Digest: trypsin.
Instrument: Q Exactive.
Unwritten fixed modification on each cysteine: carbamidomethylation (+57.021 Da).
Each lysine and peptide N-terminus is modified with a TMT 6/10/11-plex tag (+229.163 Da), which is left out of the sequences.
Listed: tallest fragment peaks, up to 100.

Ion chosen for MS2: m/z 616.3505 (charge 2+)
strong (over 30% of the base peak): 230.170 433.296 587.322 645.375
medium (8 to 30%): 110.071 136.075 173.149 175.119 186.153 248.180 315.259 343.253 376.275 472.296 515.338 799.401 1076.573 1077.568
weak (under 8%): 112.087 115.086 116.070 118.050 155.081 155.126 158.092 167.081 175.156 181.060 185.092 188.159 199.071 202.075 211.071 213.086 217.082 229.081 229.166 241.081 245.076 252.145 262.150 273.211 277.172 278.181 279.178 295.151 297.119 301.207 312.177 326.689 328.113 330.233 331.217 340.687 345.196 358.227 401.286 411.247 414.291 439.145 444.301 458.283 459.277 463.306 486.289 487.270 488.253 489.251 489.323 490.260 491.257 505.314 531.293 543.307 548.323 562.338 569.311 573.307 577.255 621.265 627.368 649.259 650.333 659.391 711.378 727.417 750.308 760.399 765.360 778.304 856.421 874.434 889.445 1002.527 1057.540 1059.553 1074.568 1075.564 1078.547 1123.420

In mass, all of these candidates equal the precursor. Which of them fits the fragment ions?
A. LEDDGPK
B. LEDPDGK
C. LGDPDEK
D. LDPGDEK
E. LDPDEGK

Chosen: B (LEDPDGK). Number of matched b and y ions: 8 for A, 11 for B, 5 for C, 6 for D and 8 for E.

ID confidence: very strong, 99%
Fragment matches: 376.28 = y(1), 433.30 = y(2), 548.32 = y(3), 645.38 = y(4), 760.40 = y(5), 889.45 = y(6), 343.25 = b(1), 472.30 = b(2), 587.32 = b(3), 799.40 = b(5), 856.42 = b(6), 531.29 = y(3)-NH3, 627.37 = y(4)-H2O, 569.31 = b(3)-H2O, 315.26 = a(1), 444.30 = a(2), 185.09 = int. DP-CO, 213.09 = int. DP, 217.08 = int. ED-CO, 245.08 = int. ED, 328.11 = int. DPD, 230.17 = cleaved tag